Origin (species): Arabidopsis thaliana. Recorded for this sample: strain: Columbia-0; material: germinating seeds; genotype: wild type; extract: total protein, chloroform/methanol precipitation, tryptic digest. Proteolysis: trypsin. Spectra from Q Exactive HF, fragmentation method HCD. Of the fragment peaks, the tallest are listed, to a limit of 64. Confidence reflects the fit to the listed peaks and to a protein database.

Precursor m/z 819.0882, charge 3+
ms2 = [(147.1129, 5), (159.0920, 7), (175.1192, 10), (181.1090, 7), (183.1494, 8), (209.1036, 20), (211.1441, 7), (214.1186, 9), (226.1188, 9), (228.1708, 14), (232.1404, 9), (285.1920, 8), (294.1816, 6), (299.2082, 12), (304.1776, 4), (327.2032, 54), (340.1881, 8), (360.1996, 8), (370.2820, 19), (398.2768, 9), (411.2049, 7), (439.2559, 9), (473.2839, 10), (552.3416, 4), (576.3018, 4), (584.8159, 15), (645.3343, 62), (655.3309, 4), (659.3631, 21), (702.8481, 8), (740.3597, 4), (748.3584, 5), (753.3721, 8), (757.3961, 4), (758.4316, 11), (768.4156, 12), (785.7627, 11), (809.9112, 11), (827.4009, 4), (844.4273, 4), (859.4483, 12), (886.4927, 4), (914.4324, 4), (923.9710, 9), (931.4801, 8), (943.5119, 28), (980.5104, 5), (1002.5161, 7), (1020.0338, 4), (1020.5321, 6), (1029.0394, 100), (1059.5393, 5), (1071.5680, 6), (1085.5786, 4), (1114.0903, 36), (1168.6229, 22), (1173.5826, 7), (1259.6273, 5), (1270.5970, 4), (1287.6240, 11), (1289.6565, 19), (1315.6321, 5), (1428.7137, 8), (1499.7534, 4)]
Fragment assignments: Imm-W 159.09 | y1 175.12 | y2 232.14 | y3 360.20 | y4 473.28 | y10-NH3++ 576.30 | y10++ 584.82 | b5 655.33 | y5 659.36 | b13-NH3++ 748.36 | y6 758.43 | y7 886.49 | b7 931.48 | y8 943.51 | b8 1002.52 | b9 1059.54 | y9 1071.57 | y10 1168.62 | b10 1173.58 | a11 1259.63 | b11-NH3 1270.60 | b11 1287.62
Call: [Carbamyl]-NPRPFYLAGNNPQGQVWLQGR - 70%